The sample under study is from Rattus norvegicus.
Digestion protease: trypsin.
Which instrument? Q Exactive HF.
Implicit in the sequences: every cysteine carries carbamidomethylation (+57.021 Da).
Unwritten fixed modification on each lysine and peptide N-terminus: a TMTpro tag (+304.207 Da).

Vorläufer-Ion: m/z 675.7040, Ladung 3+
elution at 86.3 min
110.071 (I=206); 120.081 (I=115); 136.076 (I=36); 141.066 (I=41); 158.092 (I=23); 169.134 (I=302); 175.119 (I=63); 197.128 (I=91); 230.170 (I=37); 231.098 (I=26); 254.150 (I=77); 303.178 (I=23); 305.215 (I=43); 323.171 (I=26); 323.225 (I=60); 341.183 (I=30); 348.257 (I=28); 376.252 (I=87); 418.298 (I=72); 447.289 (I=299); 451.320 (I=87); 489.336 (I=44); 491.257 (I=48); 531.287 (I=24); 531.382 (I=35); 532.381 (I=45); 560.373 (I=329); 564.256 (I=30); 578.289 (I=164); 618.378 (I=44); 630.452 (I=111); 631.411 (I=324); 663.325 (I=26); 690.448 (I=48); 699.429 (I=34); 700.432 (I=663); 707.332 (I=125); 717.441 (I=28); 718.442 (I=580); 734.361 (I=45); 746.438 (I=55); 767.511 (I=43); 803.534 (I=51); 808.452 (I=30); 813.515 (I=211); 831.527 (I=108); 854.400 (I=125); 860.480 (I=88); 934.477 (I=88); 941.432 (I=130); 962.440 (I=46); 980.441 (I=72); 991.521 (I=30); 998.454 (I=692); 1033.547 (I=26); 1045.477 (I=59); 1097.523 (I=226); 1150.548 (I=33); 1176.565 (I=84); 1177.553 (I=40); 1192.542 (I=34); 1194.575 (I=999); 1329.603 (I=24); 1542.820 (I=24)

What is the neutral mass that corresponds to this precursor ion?
A neutral mass of 2024.090 Da follows from (m/z − 1.00728) × 3.

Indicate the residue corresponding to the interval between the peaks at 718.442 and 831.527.
That is a gap of 113.085, so it matches leucine or isoleucine (L/I) (residue mass 113.084).

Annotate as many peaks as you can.
175.119 y(1) +R; 491.257 y(5); 578.289 y(6) +S; 707.332 y(7) +E; 854.400 y(8) +F; 941.432 y(9) +S; 998.454 y(10) +G; 1097.523 y(11) +V; 1194.575 y(12) +P; 376.252 b(1) +A; 447.289 b(2) +A; 560.373 b(3) +I; 631.411 b(4) +A; 718.442 b(5) +S; 831.527 b(6) +I; 158.092 y(1)-NH3; 980.441 y(10)-H2O; 1176.565 y(12)-H2O; 1177.553 y(12)-NH3; 700.432 b(5)-H2O; 813.515 b(6)-H2O; 348.257 a(1); 532.381 a(3); 690.448 a(5); 803.534 a(6); 169.134 internal PV-CO; 197.128 internal PV; 254.150 internal PVG; 341.183 internal PVGS; 120.081 Imm-F; 305.215 tag ion

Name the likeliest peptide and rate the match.
AAIASIPVGSFESGTTGR
Match confidence: 0.99

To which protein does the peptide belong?
Protein capicua homolog (Cic, A0A8I6APH0), residues 2084 to 2101; the same sequence is also encoded elsewhere (other genes: 1).

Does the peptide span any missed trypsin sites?
None present.

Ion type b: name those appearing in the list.
b1, b2, b3, b4, b5 and b6.